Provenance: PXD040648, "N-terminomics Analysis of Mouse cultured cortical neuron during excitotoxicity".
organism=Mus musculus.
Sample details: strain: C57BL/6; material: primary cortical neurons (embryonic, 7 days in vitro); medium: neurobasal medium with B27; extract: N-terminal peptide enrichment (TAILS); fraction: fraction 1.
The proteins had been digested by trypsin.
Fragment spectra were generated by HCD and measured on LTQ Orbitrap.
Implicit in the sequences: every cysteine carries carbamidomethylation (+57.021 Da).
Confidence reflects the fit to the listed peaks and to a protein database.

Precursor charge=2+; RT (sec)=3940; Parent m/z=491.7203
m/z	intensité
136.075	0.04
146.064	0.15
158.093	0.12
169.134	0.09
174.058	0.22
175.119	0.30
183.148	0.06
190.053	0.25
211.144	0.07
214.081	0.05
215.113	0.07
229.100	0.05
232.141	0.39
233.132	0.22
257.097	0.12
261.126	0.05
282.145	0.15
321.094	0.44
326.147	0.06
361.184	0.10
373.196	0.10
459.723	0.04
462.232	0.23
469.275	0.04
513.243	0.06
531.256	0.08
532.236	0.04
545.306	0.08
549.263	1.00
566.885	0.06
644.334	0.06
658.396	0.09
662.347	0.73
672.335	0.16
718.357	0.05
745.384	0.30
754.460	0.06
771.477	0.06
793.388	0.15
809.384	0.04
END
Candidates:
1. [Acetyl]-M[Oxidation]MLSTEGR | 75%
2. [Acetyl]-MM[Oxidation]LSTEGR | 25%
From protein: Heterogeneous nuclear ribonucleoprotein H2 (Hnrnph2, P70333)
Taxon: Mus musculus
Neutral mass: 981.426 Da
Fragment assignments for the first candidate: y1-NH3 (158.093); y1 (175.119); b1 (190.053); y2-NH3 (215.113); y2 (232.141); b2-CH4SO (257.097); b2 (321.094); y3 (361.184); prec-CH4SO 2+ (459.723); y4 (462.232); y5-H2O (531.256); y5-NH3 (532.236); y5 (549.263); y6-H2O (644.334); y6 (662.347); y7 (793.388)